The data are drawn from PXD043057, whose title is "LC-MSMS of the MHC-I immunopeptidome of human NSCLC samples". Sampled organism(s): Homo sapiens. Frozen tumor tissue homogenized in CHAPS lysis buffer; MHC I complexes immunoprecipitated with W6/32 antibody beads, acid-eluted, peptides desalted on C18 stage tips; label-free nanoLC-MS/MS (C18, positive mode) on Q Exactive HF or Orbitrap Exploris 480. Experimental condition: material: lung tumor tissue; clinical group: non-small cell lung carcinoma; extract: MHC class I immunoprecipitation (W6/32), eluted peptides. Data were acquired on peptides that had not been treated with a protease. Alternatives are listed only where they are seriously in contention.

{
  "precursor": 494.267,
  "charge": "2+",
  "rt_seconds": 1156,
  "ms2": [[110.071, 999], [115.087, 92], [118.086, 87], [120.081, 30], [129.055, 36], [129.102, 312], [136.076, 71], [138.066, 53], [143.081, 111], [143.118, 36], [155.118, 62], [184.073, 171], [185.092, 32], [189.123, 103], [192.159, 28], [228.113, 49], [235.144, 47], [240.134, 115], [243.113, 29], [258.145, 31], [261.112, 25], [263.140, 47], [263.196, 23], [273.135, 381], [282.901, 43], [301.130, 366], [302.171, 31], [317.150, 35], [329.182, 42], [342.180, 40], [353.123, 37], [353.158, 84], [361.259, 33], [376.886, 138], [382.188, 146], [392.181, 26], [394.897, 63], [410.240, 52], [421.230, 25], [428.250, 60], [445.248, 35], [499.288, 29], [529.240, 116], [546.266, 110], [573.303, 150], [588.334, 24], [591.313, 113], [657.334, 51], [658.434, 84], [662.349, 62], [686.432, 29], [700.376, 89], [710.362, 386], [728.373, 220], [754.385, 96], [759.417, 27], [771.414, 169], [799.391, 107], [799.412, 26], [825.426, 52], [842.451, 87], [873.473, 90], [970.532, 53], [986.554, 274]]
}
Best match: HYVEKAAAV (0.99)
Modified residues: none
Elemental formula: C45H70N12O13
Calculated monoisotopic mass: 986.5185 Da
Matched intensity: 57%
Bonds covered: 7 of 8
Source protein: Formin-like protein 2 (FMNL2, Q96PY5)
Residues: 886-894
Residues the ladder does not order: H1-Y2
Interpreted peaks:
H immonium: 110.071
int. AA-CO: 115.087
y1: 118.086
Y immonium: 136.076
int. AA: 143.081
y2: 189.123
int. YV-CO: 235.144
int. EK-H2O: 240.134
int. EK: 258.145
int. YV: 263.140
a2: 273.135
b2: 301.130
int. EKA: 329.182
b3-H2O: 382.188
int. YVE: 392.181
int. VEKA: 428.250
b4: 529.240
y6: 588.334
b5: 657.334
a6: 700.376
b6-H2O: 710.362
b6: 728.373
a7: 771.414
b7: 799.412